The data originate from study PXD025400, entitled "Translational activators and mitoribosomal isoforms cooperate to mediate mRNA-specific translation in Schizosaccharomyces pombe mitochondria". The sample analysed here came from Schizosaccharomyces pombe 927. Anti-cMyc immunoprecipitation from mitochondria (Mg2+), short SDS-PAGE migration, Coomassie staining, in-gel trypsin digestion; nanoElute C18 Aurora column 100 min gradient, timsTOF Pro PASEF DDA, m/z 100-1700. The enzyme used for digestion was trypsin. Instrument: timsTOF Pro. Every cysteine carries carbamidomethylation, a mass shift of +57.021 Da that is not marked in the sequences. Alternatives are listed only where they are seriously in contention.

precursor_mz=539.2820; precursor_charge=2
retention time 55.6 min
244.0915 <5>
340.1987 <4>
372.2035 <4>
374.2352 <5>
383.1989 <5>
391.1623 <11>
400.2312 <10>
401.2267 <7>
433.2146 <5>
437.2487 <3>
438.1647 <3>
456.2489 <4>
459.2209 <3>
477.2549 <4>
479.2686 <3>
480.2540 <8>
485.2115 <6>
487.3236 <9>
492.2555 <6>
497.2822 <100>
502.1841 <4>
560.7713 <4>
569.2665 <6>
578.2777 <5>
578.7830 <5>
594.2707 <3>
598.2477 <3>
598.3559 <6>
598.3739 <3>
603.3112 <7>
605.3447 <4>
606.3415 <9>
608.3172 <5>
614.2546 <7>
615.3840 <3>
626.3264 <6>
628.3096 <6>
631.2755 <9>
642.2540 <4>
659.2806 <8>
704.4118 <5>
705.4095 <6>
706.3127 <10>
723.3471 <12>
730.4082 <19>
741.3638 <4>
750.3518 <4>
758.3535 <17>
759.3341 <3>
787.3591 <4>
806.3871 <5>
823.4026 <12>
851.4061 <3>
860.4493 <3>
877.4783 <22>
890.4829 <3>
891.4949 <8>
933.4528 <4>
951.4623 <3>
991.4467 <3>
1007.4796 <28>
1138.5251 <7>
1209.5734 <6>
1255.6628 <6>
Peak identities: y3 +VQK at 374.2352, y4 +L at 487.3236, y5 +Q at 615.3840, y6 +D at 730.4082, y7 +F at 877.4783, y5-NH3 at 598.3559, y7-NH3 at 860.4493
Call: AEFDQLVQK - 90%
Mods: none
Precursor error: -0.7 ppm
Matched intensity: 13%
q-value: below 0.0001
Organism: Schizosaccharomyces pombe
Neutral mass: 1076.549 Da
Stretches of unproven order: A1-E2, V7-K9